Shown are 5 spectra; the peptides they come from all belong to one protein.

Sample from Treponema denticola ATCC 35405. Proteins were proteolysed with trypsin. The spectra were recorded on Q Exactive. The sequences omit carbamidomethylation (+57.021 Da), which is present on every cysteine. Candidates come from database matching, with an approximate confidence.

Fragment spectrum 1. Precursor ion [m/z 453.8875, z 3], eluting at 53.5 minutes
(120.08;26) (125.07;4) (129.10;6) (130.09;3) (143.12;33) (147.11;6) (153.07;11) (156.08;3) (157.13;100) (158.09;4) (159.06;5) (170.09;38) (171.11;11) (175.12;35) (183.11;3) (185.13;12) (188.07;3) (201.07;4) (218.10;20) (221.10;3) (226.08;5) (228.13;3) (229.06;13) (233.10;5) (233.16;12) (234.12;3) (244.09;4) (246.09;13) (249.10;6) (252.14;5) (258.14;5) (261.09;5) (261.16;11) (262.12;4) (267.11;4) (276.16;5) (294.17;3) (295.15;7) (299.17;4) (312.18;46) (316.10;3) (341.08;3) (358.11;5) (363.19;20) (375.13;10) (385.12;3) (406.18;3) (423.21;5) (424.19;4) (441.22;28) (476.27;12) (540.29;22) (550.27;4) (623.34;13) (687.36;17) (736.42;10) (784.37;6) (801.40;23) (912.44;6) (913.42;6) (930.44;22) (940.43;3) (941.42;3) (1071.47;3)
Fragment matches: Imm-F (120.08) | a2+ (157.13) | y1-NH3+ (158.09) | y1+ (175.12) | b2+ (185.13) | internal-NM-CO (218.10) | internal-EN-H2O (226.08) | internal-IN (228.13) | internal-ME-CO (233.10) | internal-NF-CO (234.12) | internal-EN (244.09) | internal-NM (246.09) | internal-EH-H2O (249.10) | internal-ME (261.09) | internal-NF (262.12) | internal-EH (267.11) | y2-H2O+ (294.17) | y2-NH3+ (295.15) | b3+ (299.17) | y2+ (312.18) | internal-NME (375.13) | y3-H2O+ (423.21) | y3-NH3+ (424.19) | y3+ (441.22) | y4+ (540.29) | y5+ (687.36) | y6-NH3+ (784.37) | y6+ (801.40) | y7-H2O+ (912.44) | y7-NH3+ (913.42) | y7+ (930.44)
Best hit: AINMENFVEHR
Reliability: high
Further peaks fit a co-eluting peptide: AVIFISEK, charge 2, m/z 453.77; its peaks: y1+ (147.11) | b2+ (171.11) | y2+ (276.16) | y3+ (363.19) | y4+ (476.27) | y5+ (623.34) | y6+ (736.42)

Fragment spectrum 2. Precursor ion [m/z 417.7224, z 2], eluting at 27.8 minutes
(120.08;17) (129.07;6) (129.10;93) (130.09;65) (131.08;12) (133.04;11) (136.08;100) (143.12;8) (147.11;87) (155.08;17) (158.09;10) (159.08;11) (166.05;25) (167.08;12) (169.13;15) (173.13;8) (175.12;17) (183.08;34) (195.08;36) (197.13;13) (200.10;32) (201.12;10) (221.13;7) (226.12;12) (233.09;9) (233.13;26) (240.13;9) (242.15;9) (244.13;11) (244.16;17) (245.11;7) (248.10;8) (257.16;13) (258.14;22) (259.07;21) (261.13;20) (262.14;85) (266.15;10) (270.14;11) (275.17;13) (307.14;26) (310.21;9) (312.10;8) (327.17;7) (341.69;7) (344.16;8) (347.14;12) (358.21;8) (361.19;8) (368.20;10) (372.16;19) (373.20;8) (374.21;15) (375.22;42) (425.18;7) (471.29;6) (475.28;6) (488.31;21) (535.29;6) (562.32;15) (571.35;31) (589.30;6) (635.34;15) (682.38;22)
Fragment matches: y1-H2O+ (129.10) | y1-NH3+ (130.09) | y1+ (147.11) | b2-NH3+ (183.08) | b2+ (200.10) | y2-H2O+ (244.13) | y2-NH3+ (245.11) | y2+ (262.14) | b3+ (347.14) | y6-H2O++ (373.20) | internal-M[Oxidation]LL (374.21) | y3+ (375.22) | y4+ (488.31) | y5-CH4SO+ (571.35) | y5+ (635.34)
Best hit: AQM[Oxidation]LLDK
Reliability: high

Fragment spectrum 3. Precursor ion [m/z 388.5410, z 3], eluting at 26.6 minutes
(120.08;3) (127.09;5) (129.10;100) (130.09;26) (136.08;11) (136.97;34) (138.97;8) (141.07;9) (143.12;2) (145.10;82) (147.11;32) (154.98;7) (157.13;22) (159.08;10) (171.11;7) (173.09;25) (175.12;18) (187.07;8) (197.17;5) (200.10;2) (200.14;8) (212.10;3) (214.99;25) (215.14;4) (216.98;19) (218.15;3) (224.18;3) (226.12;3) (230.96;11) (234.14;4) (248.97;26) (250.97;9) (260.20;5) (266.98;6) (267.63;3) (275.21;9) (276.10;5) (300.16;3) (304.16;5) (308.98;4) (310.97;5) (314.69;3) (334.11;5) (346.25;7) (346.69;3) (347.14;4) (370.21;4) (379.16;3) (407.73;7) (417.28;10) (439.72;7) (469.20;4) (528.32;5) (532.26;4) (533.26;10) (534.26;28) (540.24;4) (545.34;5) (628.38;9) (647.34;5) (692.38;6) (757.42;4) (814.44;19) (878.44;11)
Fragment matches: y1-H2O+ (129.10) | y1-NH3+ (130.09) | a2+ (145.10) | y1+ (147.11) | b2+ (173.09) | y2+ (275.21) | y6-CH4SO++ (314.69) | internal-GEM[Oxidation] (334.11) | y3+ (346.25) | y6++ (346.69) | internal-M[Oxidation]QA (347.14) | y8-CH4SO++ (407.73) | y4+ (417.28) | y8++ (439.72) | y5-NH3+ (528.32) | y5+ (545.34) | y6-CH4SO+ (628.38) | y6+ (692.38) | y7-CH4SO+ (757.42) | y8-CH4SO+ (814.44) | y8+ (878.44)
Best hit: TAIGEM[Oxidation]QAAKK
Reliability: high

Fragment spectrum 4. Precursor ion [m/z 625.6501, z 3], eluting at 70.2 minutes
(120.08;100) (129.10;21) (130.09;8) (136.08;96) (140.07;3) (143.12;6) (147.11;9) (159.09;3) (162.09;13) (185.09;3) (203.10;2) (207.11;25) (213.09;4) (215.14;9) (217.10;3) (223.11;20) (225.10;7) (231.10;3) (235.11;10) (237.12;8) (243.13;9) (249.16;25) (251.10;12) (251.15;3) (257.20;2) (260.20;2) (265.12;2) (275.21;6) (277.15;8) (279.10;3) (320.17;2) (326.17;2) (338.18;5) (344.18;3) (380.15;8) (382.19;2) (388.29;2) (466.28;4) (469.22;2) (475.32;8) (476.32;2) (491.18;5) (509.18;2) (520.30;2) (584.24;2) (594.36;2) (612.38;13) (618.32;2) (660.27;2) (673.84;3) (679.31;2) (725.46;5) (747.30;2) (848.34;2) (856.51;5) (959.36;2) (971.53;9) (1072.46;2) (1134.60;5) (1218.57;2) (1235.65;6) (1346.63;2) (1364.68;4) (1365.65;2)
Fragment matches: Imm-F (120.08) | y1-H2O+ (129.10) | y1-NH3+ (130.09) | Imm-Y (136.08) | y1+ (147.11) | internal-ET-CO (203.10) | a2+ (207.11) | internal-ET-H2O (213.09) | internal-LE-CO (215.14) | b2-H2O+ (217.10) | internal-SY-CO (223.11) | internal-HS (225.10) | internal-ET (231.10) | b2+ (235.11) | internal-TY-CO (237.12) | internal-LE (243.13) | internal-YL-CO (249.16) | internal-SY (251.10) | internal-LH (251.15) | y2-H2O+ (257.20) | internal-TY (265.12) | y2+ (275.21) | internal-YL (277.15) | internal-YD (279.10) | internal-LHS-H2O (320.17) | internal-LET-H2O (326.17) | internal-LHS (338.18) | internal-LET (344.18) | y3+ (388.29) | internal-HSLK (466.28) | internal-MLHS (469.22) | y4+ (475.32) | internal-ETYD (509.18) | y5+ (612.38) | y11-H2O++ (673.84) | y6+ (725.46) | y7+ (856.51) | y8+ (971.53) | y9+ (1134.60) | y10+ (1235.65) | y11+ (1364.68)
Best hit: FSYLETYDMLHSLKK
Reliability: high

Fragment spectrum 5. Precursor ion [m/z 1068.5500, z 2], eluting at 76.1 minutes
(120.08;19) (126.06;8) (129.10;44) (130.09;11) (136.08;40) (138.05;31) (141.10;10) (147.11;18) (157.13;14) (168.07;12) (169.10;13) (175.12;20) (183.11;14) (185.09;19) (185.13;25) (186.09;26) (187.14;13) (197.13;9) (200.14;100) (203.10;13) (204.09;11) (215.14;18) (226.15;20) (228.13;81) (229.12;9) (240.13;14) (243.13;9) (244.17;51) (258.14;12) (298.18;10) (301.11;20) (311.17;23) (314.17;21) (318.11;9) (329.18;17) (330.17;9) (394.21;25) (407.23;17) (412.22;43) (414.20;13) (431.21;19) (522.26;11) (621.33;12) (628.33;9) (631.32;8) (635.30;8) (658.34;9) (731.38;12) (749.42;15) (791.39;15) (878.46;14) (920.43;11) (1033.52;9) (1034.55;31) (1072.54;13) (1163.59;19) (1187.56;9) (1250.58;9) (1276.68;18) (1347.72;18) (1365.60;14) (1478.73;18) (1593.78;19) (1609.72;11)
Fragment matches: y1-H2O+ (129.10) | y1-NH3+ (130.09) | Imm-Y (136.08) | y1+ (147.11) | internal-AL-CO (157.13) | internal-TT-H2O (185.09) | internal-AL (185.13) | internal-IT-CO (187.14) | internal-IT-H2O (197.13) | a2+ (200.14) | internal-TT (203.10) | internal-IT (215.14) | y2-H2O+ (226.15) | b2+ (228.13) | internal-ID (229.12) | internal-EK-H2O (240.13) | internal-LE (243.13) | y2+ (244.17) | internal-EK (258.14) | b3-H2O+ (311.17) | internal-ALE (314.17) | internal-DMA (318.11) | b3+ (329.18) | internal-TID (330.17) | y3+ (407.23) | b4-H2O+ (412.22) | internal-TTID (431.21) | y4+ (522.26) | y5+ (621.33) | b6+ (658.34) | y6+ (749.42) | y7+ (878.46) | y9+ (1034.55) | y10+ (1163.59) | y11+ (1276.68) | y12+ (1347.72) | y14+ (1593.78)
Best hit: NITTIDMALEGVEKVDYPK
Reliability: high

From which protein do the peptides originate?
Pyruvate ferredoxin/flavodoxin oxidoreductase family protein (TDE_0665, Q73PY0).

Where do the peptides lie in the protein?
TAIGEMQAAKK (348-358), FSYLETYDMLHSLKK (500-514), NITTIDMALEGVEKVDYPK (609-627), AINMENFVEHR (775-785), AQMLLDK (1160-1166).

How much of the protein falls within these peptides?
Coverage 5% (63/1186 residues).